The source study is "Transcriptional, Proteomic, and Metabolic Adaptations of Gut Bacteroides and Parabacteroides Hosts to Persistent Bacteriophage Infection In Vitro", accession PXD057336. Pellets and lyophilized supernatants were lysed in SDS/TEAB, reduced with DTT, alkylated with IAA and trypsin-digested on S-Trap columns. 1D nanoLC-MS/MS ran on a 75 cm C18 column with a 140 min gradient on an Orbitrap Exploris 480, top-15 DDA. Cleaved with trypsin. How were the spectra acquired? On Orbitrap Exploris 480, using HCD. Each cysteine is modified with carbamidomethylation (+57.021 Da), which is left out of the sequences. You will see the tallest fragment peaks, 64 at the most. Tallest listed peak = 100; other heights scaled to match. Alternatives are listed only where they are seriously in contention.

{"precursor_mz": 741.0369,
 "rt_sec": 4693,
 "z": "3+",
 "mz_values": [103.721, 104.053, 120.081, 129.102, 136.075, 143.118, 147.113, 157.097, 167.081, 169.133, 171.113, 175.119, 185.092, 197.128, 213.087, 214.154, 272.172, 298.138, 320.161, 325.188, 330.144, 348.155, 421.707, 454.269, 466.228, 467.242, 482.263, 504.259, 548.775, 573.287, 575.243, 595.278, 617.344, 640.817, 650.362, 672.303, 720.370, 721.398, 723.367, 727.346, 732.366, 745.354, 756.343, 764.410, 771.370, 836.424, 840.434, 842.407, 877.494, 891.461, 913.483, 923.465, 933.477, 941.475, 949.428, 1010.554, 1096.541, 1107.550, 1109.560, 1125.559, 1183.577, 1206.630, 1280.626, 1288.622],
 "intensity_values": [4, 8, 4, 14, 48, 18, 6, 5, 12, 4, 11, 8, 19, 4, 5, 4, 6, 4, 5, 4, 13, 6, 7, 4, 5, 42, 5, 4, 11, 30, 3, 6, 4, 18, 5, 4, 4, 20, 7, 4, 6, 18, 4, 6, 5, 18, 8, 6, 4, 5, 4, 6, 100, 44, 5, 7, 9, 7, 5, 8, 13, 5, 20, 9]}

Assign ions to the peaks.
  104.053 imm. M
  120.081 imm. F
  136.075 imm. Y
  143.118 a(2)
  157.097 int(PS-CO)
  167.081 int(PS-H2O)
  169.133 int(PV-CO)
  171.113 b(2)
  175.119 y(1)
  185.092 int(PS)
  197.128 int(PV)
  213.087 int(PD)
  330.144 int(PSY-H2O)
  348.155 int(PSY)
  421.707 b(8)(2+)
  454.269 int(KEPV)
  467.242 y(8)(2+)
  548.775 y(9)(2+)
  640.817 y(11)(2+)
  650.362 y(5)
  721.398 y(6)
  727.346 b(7)-H2O
  745.354 b(7)
  836.424 y(7)
  842.407 b(8)
  913.483 a(9)
  923.465 b(9)-H2O
  933.477 y(8)
  941.475 b(9)
  1096.541 y(9)
  1107.550 b(11)-H2O
  1125.559 b(11)
  1183.577 y(10)
  1280.626 y(11)
  1288.622 b(12)

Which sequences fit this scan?
1) GLGEMKEPVPSYPDANFTIR	99%

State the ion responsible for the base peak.
The m/z 933.477 peak is y(8), meaning the last 8 residues (PDANFTIR), charge 1+.

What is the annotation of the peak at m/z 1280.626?
m/z 1280.626, ion y(11), the last 11 residues (PSYPDANFTIR), charge 1+.